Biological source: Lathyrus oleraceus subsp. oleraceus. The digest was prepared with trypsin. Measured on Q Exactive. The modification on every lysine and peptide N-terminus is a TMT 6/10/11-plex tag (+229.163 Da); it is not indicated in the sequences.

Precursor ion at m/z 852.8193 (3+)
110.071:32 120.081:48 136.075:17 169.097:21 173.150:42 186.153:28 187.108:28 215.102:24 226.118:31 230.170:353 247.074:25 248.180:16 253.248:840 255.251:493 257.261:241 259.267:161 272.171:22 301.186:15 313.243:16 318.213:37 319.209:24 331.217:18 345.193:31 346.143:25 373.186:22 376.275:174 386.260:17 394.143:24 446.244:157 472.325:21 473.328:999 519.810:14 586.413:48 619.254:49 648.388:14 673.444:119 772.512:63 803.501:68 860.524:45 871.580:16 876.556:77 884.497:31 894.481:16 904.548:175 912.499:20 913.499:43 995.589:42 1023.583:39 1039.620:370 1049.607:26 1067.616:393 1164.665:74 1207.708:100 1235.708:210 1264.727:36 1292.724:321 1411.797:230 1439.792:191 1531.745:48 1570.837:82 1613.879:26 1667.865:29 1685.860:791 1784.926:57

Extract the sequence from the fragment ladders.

For the precursor at m/z 852.8193 in charge state 3+, the neutral mass is 2555.436 Da.

In the y series, reading runs from the C-terminus and begins at water plus a proton (19.018):
y1 376.275: +357.257 = K(+229.16)
y2 473.328: +97.053 = P
y3 586.413: +113.085 = L/I
y4 673.444: +87.031 = S
y5 772.512: +99.068 = V
y6 871.580: +99.068 = V
y ion 1264.727: +393.147 = residues left unassigned
From: last y ion; to: whole peptide (MH+); difference: 1291.72 = residues left unassigned

Start at 1.007 (a proton) and follow the b series from the N-terminus:
b1 331.217: +330.210 = T with the terminal +229.16
b2 446.244: +115.027 = D
b3 803.501: +357.257 = K(+229.16)
b4 904.548: +101.047 = T
b5 1067.616: +163.068 = Y
b6 1164.665: +97.049 = P
b7 1235.708: +71.043 = A
b8 1292.724: +57.016 = G
b9 1439.792: +147.068 = F
b10 1570.837: +131.045 = M
b11 1685.860: +115.023 = D
b12 1784.926: +99.066 = V

TDKTYPAGFMDVVSIPK is the matched peptide, and its calculated mass is 2555.428 Da. Note that the steps do not separate L from I.

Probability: 99%
Fragment matches: 120.081 immonium F, 136.075 immonium Y, 169.097 internal PA, 187.108 internal VS, 215.102 internal DV, 226.118 internal PAG, 230.170 tag ion, 247.074 internal MD, 331.217 b1, 346.143 internal MDV, 373.186 internal PAGF, 376.275 y1, 394.143 internal FMD, 446.244 b2, 473.328 y2, 586.413 y3, 619.254 internal PAGFMD, 673.444 y4, 772.512 y5, 803.501 b3, 871.580 y6, 876.556 a4, 904.548 b4, 1039.620 a5, 1049.607 b5-H2O, 1067.616 b5, 1164.665 b6, 1207.708 a7, 1235.708 b7, 1264.727 y9, 1292.724 b8, 1411.797 a9, 1439.792 b9, 1570.837 b10, 1685.860 b11, 1784.926 b12